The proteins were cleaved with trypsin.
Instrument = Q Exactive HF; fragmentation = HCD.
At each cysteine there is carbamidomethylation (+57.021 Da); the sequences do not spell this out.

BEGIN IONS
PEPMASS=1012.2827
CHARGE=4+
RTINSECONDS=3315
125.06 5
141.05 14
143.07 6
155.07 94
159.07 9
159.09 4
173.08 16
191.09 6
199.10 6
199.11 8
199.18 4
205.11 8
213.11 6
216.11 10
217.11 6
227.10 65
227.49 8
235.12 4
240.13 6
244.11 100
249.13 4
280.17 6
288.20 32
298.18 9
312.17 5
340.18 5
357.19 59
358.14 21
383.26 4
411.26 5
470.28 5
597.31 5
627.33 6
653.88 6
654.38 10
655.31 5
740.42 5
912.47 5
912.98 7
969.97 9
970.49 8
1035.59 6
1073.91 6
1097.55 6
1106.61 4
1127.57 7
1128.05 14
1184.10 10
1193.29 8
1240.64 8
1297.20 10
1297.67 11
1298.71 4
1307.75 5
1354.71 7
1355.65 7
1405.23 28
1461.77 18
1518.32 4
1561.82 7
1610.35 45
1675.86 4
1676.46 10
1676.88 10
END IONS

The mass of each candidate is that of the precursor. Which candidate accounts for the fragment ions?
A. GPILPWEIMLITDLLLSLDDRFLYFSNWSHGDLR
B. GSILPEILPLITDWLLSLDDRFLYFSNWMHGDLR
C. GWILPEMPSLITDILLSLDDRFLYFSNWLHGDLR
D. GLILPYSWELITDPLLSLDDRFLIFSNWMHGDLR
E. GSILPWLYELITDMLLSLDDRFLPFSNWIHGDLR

C. The b and y ions that match come to 2 for A, 2 for B, 20 for C, 2 for D and 3 for E.

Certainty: almost certain
Peaks accounted for: [(288.20, "y2 +LR"), (597.31, "y5 +HGD"), (1097.55, "y9"), (912.47, "y14^2"), (969.97, "y15^2 +D"), (1127.57, "y18^2 +SLD"), (1184.10, "y19^2 +L"), (1240.64, "y20^2 +L"), (1297.20, "y21^2 +I"), (1354.71, "y22^2 +D"), (1405.23, "y23^2 +T"), (1461.77, "y24^2 +I"), (1518.32, "y25^2 +L"), (1561.82, "y26^2 +S"), (1610.35, "y27^2 +P"), (1073.91, "y27^3"), (1675.86, "y28^2 +M"), (244.11, "b2 +GW"), (357.19, "b3 +I"), (470.28, "b4 +L"), (216.11, "a2"), (199.11, "internal-PE-28"), (227.10, "internal-PE"), (280.17, "internal-PSL-18"), (298.18, "internal-PSL"), (358.14, "internal-PEM"), (411.26, "internal-PSLI"), (655.31, "internal-PEMPSL"), (159.09, "W immonium"), (912.98, "y14^2 13C")]